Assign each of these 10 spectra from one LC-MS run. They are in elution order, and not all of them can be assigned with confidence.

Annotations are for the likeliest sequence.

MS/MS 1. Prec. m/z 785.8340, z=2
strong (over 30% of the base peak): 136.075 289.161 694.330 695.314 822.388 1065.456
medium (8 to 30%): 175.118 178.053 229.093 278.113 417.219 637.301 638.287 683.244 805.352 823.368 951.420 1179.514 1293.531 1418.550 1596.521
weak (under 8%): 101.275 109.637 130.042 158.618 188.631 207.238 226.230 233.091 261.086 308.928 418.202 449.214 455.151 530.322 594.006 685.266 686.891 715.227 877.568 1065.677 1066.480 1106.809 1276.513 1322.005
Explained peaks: imm(Y) = 136.075, y(1) = 175.118, NN internal = 229.093, b(2)-NH3 = 261.086, b(2) = 278.113, y(2) = 289.161, y(3) = 417.219, y(5) = 637.301, y(6) = 694.330, y(7) = 823.368, y(8) = 951.420, y(9) = 1065.456, y(10) = 1179.514, y(11)-NH3 = 1276.513
Best candidate: YNNNNQQ[+0.9840]GGYQNR - 45%; YNNNNQ[+0.9840]QGGYQNR - 30%; YNNNNQQGGYQ[+0.9840]NR - 20%
These differ only in where the modification sits.
Source protein: Uncharacterized protein (DDB_G0290541, Q54FX9)
Observed mass: 1569.653 Da

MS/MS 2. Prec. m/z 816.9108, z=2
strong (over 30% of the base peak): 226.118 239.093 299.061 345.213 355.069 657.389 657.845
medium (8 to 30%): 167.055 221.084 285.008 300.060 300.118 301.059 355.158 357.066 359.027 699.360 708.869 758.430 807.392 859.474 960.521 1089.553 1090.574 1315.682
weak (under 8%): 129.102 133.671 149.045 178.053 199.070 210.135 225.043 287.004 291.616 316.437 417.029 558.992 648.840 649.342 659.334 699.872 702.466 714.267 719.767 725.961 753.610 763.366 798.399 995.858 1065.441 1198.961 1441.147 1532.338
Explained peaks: y(1)-H2O = 129.102, b(2)-H2O = 199.070, b(3)-H2O = 300.118, y(3) = 345.213, PQE internal = 355.158, y(12)-H2O^2 = 648.840, y(12)-NH3^2 = 649.342, y(6) = 657.389, y(12)^2 = 657.845, y(13)-H2O^2 = 699.360, y(13)-NH3^2 = 699.872, y(7) = 758.430, prec-H2O^2 = 807.392, y(8) = 859.474, y(9) = 960.521, y(10) = 1089.553
Best candidate: ESTPQETTTPSKPTK via the M+1 peak - 90%
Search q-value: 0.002
Source protein: Ribosomal protein L1 family protein (DDB_G0267850, Q55G29)
Observed mass: 1631.807 Da (M+1 peak)

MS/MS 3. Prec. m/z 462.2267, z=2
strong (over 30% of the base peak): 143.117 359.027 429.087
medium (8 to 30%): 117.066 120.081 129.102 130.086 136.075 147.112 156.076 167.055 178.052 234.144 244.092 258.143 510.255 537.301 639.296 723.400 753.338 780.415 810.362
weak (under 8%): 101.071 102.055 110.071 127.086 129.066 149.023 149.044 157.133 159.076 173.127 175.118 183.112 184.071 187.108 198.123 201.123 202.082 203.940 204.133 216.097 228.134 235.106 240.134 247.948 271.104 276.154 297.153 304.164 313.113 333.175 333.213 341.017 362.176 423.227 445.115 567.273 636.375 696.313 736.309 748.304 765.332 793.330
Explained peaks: imm(E) = 102.055, imm(F) = 120.081, y(1)-H2O = 129.102, y(1)-NH3 = 130.086, a(1) = 143.117, y(1) = 147.112, y(2)-H2O = 258.143, y(2) = 276.154, y(3) = 423.227, y(4) = 510.255, y(5) = 639.296, y(6)-NH3 = 736.309, y(6) = 753.338
Best candidate: [+57.0215]-INESFEK - 50%; INE[+57.0215]SFEK - 20%
These differ only in where the modification sits.
Observed mass: 922.439 Da

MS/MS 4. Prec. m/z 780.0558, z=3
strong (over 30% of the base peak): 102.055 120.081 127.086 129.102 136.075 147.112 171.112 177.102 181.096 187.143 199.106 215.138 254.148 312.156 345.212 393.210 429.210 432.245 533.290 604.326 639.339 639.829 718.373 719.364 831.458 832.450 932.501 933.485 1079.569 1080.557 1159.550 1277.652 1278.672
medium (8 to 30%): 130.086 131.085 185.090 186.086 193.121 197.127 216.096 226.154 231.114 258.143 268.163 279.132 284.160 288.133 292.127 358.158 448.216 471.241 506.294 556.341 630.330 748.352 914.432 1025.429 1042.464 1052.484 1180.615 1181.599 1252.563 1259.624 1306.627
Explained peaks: imm(E) = 102.055, imm(F) = 120.081, y(1)-H2O = 129.102, y(1)-NH3 = 130.086, y(1) = 147.112, PT-CO internal = 171.112, PT-H2O internal = 181.096, SP internal = 185.090, AN internal = 186.086, a(2) = 187.143, b(2)-H2O = 197.127, PT internal = 199.106, b(2) = 215.138, NT internal = 216.096, y(5)-H2O^2 = 258.143, b(3)-H2O = 268.163, y(3) = 345.212, y(4) = 432.245, y(5) = 533.290, y(6) = 604.326, y(12)-H2O^2 = 630.330, y(12)^2 = 639.339, y(7) = 718.373, y(8) = 831.458, y(9) = 932.501, y(10) = 1079.569, y(11) = 1180.615
Best candidate: LTANNTNTTEPTFTLNATSPTK via the M+1 peak - 85%
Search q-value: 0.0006
Source protein: WD40 repeat-containing protein (utp5, Q8T2Q3)
Observed mass: 2337.146 Da (M+1 peak)

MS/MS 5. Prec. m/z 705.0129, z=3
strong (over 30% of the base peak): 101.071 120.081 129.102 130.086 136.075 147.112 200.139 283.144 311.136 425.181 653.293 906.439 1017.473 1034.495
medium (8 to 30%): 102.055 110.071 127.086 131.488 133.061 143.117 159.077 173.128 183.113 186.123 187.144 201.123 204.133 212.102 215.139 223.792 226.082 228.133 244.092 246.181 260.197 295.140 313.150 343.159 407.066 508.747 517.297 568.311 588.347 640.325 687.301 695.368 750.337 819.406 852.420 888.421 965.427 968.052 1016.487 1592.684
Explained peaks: imm(Q) = 101.071, imm(E) = 102.055, imm(F) = 120.081, y(1)-H2O = 129.102, y(1)-NH3 = 130.086, imm(Y) = 136.075, y(1) = 147.112, SA internal = 159.077, TI-CO internal = 187.144, NI-CO internal = 200.139, PN internal = 212.102, TI internal = 215.139, NI internal = 228.133, y(2) = 246.181, a(2) = 283.144, PNT-H2O internal = 295.140, b(2) = 311.136, PNT internal = 313.150, NID internal = 343.159, b(3) = 425.181, y(11)-H2O^2 = 508.747, y(5) = 517.297, y(6) = 588.347, b(5) = 653.293, b(6) = 750.337, y(9) = 819.406, y(10)-H2O = 888.421, y(10) = 906.439, b(8) = 965.427, y(11)-H2O = 1016.487, y(11)-NH3 = 1017.473, y(11) = 1034.495
Best candidate: YFNIDPNTIQSGSSAAAEVK via the M+1 peak - 99%
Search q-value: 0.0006
Source protein: Uncharacterized protein (DDB_G0289469, Q54HG8)
Observed mass: 2112.017 Da (M+1 peak)

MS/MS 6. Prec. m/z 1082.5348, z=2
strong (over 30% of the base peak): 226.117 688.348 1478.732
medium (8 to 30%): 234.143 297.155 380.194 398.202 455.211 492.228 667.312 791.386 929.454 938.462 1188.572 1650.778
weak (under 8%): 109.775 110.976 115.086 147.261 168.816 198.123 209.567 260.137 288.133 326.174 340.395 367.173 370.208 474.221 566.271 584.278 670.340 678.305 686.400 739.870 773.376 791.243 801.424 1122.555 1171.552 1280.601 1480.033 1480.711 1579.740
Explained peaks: PQ-CO internal = 198.123, PQ internal = 226.117, y(2) = 234.143, a(2) = 260.137, b(2) = 288.133, PQA internal = 297.155, b(3)-H2O = 367.173, TPQA internal = 398.202, PVEE internal = 455.211, y(4)-H2O = 474.221, y(4) = 492.228, b(5)-H2O = 566.271, b(5) = 584.278, b(6)-H2O = 667.312, y(6)-H2O = 670.340, y(6) = 688.348, y(14)^2 = 739.870, y(7) = 801.424, y(18)-H2O^2 = 929.454, y(18)^2 = 938.462, y(10) = 1122.555, y(14) = 1478.732
Best candidate: WTPQATPTGTSSFIPVEESK via the M+1 peak - 90%
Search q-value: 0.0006
Source protein: LIM-type zinc finger-containing protein (DDB_G0290575, Q54FV6)
Observed mass: 2163.055 Da (M+1 peak)

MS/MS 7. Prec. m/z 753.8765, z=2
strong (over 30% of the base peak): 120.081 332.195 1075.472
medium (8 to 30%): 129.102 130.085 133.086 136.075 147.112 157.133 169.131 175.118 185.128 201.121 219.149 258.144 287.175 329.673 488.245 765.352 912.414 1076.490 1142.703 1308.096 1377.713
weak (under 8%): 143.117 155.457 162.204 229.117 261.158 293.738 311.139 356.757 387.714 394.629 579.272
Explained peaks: imm(F) = 120.081, imm(Y) = 136.075, a(2) = 157.133, y(1) = 175.118, b(2) = 185.128, LF internal = 261.158, YF internal = 311.139, b(3) = 332.195, y(4) = 488.245, y(9)-NH3^2 = 579.272, y(6) = 765.352, y(7) = 912.414, y(8) = 1075.472
Best candidate: ALFVYFYNPESR via the M+1 peak - 99%
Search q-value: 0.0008
Source protein: Eukaryotic translation initiation factor 3 subunit E (eif3E, Q54CC5)
Observed mass: 1505.738 Da (M+1 peak)

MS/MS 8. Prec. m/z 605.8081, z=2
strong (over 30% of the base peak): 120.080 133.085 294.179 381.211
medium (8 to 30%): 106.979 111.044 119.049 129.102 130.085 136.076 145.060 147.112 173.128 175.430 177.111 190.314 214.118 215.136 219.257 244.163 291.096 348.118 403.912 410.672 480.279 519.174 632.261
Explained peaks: imm(F) = 120.080, y(1)-H2O = 129.102, y(1)-NH3 = 130.085, y(1) = 147.112, b(2) = 291.096, y(2) = 294.179, b(3) = 348.118, y(3) = 381.211, y(4) = 480.279, b(5) = 519.174, b(6) = 632.261
Best candidate: [+27.9949]-FDGGNLVVSFK - 90%
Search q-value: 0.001
Source protein: Uncharacterized protein (DDB_G0293724, Q54BI8)
Observed mass: 1209.602 Da

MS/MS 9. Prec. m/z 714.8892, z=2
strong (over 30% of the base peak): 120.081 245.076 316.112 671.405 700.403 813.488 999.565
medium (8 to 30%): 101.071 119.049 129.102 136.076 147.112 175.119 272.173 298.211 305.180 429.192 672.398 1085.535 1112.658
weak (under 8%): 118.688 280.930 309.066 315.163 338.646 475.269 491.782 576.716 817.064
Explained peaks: y(1) = 175.119, b(2) = 245.076, b(3) = 316.112, b(4) = 429.192, y(8)-NH3^2 = 491.782, y(6) = 700.403, y(7) = 813.488, y(8) = 999.565, y(9) = 1112.658
Best candidate: DEALWINALNIR via the M+1 peak - 99%
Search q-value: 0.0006
Source protein: U3 small nucleolar RNA-associated protein 6 homolog (utp6, Q54WN5)
Observed mass: 1427.764 Da (M+1 peak)

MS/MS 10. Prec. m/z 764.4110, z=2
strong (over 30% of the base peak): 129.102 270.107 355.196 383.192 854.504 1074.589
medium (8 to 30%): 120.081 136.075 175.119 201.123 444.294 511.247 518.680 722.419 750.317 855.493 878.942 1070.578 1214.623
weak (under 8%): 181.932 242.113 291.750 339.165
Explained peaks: imm(Y) = 136.075, y(1) = 175.119, a(3) = 242.113, b(3) = 270.107, a(4) = 355.196, b(4) = 383.192, y(4) = 444.294, b(6) = 511.247, y(8) = 854.504, y(10) = 1074.589
Best candidate: [+27.9949]-SGPLAGYPVVDLGVR - 90%
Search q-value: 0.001
Observed mass: 1526.807 Da

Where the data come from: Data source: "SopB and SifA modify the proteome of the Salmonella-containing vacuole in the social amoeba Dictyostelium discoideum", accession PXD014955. Organisms in this study: Dictyostelium discoideum and Salmonella enterica subsp. enterica serovar Typhimurium str. 14028S. The study asks how the Salmonella Typhimurium effectors SopB and SifA remodel the Salmonella-containing vacuole in the amoeba Dictyostelium discoideum. Fractions enriched in the vacuoles were isolated from amoebae infected with wild-type, sopB or sifA bacteria and analysed by gel-fractionated shotgun proteomics. The sample: fraction: gel slice 4. The sample was digested using trypsin. Acquired on Q Exactive with HCD.